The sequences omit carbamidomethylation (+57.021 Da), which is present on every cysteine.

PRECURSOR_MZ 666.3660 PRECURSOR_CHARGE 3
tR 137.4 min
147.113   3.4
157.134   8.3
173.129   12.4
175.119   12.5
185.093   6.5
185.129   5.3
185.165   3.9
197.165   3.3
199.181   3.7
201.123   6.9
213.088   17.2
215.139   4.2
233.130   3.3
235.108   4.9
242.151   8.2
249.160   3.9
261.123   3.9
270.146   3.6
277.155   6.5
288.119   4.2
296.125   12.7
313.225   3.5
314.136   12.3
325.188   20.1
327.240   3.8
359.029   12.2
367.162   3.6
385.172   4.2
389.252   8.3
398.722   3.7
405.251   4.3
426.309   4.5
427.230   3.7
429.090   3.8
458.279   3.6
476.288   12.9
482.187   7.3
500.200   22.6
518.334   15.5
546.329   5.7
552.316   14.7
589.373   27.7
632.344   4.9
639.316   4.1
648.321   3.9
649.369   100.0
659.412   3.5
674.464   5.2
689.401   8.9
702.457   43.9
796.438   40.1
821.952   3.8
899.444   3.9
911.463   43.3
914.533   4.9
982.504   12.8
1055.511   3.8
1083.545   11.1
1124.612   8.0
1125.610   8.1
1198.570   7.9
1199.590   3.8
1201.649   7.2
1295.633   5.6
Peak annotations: 649.369 y5; 702.457 b6; 911.463 y7; 796.438 y6; 589.373 b5; 500.200 int. PDTAD; 325.188 y5 2+; 213.088 int. PD; 518.334 int. LKYI; 552.316 y4; 476.288 b4; 982.504 y8; 296.125 int. PDT-H2O; 175.119 y1; 314.136 int. PDT; 1083.545 y9; 389.252 y3; 157.134 a2; 1198.570 y10; 1201.649 b11; 185.093 int. PD-CO; 277.155 int. YI; 1295.633 y11; 185.129 b2; 674.464 a6; 632.344 y5-NH3; 914.533 b8; 405.251 int. LKY; 288.119 int. DTA; 215.139 int. TI; 385.172 int. PDTA; 639.316 y11-H2O 2+; 648.321 y11 2+; 261.123 int. PY; 249.160 int. YI-CO; 398.722 y6 2+; 458.279 b4-H2O; 313.225 b3; 233.130 int. PY-CO
Assignment: ALKYIIPDTADFPYTIR
Estimated confidence: confident, 99%
Theoretical neutral mass: 1996.0670 Da | Precursor error: +4.6 ppm | Share of listed intensity explained: 79% | Cleavages seen: 14 of 16 | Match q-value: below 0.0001 | Stretches of unproven order: A1-L2, T15-I16

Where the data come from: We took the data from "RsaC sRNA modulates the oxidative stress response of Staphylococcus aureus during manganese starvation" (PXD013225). The material is from Staphylococcus aureus. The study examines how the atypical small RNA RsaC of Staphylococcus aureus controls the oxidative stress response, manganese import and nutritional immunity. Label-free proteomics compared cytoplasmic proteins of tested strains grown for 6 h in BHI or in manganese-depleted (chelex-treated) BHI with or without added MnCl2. Recorded for this sample: material: cytoplasmic proteins; method: label-free nanoLC-MS/MS. The sample was digested using trypsin.